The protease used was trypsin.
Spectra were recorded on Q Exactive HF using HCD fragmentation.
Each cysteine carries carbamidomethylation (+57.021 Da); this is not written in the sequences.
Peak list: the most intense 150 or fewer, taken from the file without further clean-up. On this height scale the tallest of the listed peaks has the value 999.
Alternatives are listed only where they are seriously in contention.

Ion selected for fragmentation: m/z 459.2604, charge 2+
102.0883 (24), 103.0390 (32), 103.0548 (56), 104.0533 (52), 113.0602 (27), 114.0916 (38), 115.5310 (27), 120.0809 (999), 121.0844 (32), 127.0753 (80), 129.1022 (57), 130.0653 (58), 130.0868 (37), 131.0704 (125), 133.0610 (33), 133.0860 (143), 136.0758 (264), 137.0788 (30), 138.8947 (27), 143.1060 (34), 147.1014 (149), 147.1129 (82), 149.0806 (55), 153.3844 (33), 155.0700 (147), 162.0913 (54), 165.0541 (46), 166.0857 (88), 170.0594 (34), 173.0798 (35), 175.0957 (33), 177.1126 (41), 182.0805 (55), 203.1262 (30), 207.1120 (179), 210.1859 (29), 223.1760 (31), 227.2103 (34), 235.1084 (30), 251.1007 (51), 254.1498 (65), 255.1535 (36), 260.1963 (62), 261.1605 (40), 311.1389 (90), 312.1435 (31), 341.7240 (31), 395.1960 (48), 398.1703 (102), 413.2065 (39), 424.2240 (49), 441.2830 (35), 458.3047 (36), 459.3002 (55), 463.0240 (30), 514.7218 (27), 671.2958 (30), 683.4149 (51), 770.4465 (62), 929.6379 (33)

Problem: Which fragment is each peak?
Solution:
y1 147.1129
y2 260.1963
y5 683.4149
y6 770.4465
b2 235.1084
b3 398.1703
y1-H2O 129.1022
y1-NH3 130.0868
a2 207.1120
internal SY 251.1007
internal FL 261.1605
internal YF 311.1389
internal YFL 424.2240
Imm-F 120.0809
Imm-Y 136.0758
Imm-F isotope 121.0844
Imm-Y isotope 137.0788
internal YF isotope 312.1435

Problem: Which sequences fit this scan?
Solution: {"FSYFLIK": 0.90}

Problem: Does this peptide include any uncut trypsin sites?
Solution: There are none.

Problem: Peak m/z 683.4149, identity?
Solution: m/z 683.4149 is assigned as y5, that is, the last 5 residues (YFLIK), charge 1+.